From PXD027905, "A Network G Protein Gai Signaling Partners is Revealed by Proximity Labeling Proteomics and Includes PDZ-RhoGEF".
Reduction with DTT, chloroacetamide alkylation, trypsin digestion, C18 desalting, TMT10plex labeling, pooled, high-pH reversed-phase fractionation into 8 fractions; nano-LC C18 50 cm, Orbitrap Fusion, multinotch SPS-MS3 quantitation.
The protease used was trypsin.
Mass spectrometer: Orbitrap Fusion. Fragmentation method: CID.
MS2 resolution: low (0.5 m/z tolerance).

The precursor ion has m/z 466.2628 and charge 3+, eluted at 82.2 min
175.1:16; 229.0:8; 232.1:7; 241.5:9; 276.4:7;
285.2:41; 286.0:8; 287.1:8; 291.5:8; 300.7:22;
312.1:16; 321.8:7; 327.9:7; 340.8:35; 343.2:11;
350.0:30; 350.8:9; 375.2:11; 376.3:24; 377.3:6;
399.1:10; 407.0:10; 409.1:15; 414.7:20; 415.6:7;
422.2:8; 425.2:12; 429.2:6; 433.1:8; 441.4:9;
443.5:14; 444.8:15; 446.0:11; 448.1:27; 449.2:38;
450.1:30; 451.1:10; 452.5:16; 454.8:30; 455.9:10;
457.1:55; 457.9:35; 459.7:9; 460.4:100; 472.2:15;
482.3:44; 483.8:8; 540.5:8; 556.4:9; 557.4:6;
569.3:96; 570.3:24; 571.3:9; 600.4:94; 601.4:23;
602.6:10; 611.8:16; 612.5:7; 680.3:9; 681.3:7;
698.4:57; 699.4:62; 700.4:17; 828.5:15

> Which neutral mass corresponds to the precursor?
1395.767 Da, calculated as (m/z − 1.00728) × 3.

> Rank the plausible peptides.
{"[TMT6plex]-LEQVESGLHR": "99%"}

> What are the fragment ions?
175.1 = y1 +R, 312.1 = y2 +H, 425.2 = y3 +L, 482.3 = y4 +G, 569.3 = y5 +S, 285.2 = y5^2, 698.4 = y6 +E, 350.0 = y6^2, 343.2 = b1 +[TMT6plex]-L, 472.2 = b2 +E, 600.4 = b3 +Q, 699.4 = b4 +V, 828.5 = b5 +E, 414.7 = b5^2, 611.8 = b9^2, 449.2 = b6-H2O^2, 460.4 = parent-H2O^3, 570.3 = y5 13C, 601.4 = b3 13C, 700.4 = b4 13C

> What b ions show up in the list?
b1, b2, b3, b4, b5 and b9.

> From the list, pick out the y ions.
y1, y2, y3, y4, y5 and y6.

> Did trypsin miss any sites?
No missed cleavages.